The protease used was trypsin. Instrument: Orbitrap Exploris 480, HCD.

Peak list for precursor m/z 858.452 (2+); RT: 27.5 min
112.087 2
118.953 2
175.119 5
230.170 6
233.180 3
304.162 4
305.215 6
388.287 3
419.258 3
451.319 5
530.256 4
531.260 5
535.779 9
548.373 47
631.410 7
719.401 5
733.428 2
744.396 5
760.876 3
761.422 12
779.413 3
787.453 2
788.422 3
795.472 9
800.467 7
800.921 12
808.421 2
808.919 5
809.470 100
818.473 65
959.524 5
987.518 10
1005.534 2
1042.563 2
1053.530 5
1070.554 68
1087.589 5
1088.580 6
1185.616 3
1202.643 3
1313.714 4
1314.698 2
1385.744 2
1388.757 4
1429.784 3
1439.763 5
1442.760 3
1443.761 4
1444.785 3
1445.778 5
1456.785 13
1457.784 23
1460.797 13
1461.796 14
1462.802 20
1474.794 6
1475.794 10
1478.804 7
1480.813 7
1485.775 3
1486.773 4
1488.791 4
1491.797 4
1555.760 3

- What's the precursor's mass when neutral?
  Neutral mass = 2 × (m/z − 1.00728) = 1714.889 Da.

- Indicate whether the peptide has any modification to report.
  Yes. Modification list: a TMTpro tag on the N-terminus, phosphorylation on T7 and a TMTpro tag on K9.

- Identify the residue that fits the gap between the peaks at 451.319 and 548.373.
  Subtraction gives 97.054, which matches the residue mass of proline (P) (97.053).

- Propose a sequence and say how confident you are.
  (+304.21)-NEGRPET(+79.97)PK(+304.21)
Certainty: confident
Runners-up: n/a

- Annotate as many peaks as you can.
  809.47 = parent-H3PO4++; 1070.55 = b7-H3PO4+; 548.37 = y2+; 761.42 = b4+; 987.52 = b6+; 535.78 = b7-H3PO4++; 631.41 = y3-H3PO4+; 305.22 = intact tag; 744.40 = b4-NH3+; 451.32 = y1+; 959.52 = a6+; 419.26 = b1+; 733.43 = a4+; 112.09 = immonium R-NH3

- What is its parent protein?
  Nipped-B-like protein (NIPBL, Q6KC79), residues 751 to 759.

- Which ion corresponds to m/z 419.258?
  The annotation at m/z 419.258 is b1+, which stands for the first residue (N), charge 1+.

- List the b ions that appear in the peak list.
  b1, b4 and b6.

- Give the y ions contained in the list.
  y1 and y2.